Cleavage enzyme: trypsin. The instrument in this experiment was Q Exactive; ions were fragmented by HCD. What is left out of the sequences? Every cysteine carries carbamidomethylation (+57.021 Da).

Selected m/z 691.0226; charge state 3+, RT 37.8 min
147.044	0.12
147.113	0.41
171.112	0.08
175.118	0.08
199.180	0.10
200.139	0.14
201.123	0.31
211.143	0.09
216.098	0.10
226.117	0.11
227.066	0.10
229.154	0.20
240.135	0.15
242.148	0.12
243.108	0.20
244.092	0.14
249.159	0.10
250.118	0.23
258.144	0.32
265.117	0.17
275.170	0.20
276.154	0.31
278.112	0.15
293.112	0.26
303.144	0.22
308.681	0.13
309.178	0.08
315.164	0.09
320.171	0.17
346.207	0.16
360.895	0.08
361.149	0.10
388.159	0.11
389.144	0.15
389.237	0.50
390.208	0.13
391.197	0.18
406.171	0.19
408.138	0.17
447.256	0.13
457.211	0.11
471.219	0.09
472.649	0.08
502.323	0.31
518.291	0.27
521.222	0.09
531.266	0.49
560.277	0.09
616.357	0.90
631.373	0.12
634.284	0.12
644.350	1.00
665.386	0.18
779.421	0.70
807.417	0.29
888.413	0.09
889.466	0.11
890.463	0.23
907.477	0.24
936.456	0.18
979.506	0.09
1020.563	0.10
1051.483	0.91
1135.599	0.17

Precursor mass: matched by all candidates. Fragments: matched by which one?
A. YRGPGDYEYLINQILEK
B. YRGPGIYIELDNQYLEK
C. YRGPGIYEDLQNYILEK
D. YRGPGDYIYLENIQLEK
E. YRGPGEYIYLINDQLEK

Answer: C

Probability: 99%
Peaks accounted for: y1 147.113 | int(GI) 171.112 | int(LQ) 242.148 | int(QN) 243.108 | int(NY-CO) 250.118 | y2-H2O 258.144 | int(YE-CO) 265.117 | y2 276.154 | int(NY) 278.112 | int(YE) 293.112 | b2-NH3 303.144 | b2 320.171 | y3 389.237 | int(NYI) 391.197 | int(QNY) 406.171 | int(YED) 408.138 | int(DLQN) 471.219 | y4 502.323 | int(IYED) 521.222 | b5 531.266 | a6 616.357 | b6 644.350 | y5 665.386 | y6 779.421 | b7 807.417 | y7-H2O 889.466 | y7-NH3 890.463 | y7 907.477 | b8 936.456 | y8 1020.563 | b9 1051.483 | y9 1135.599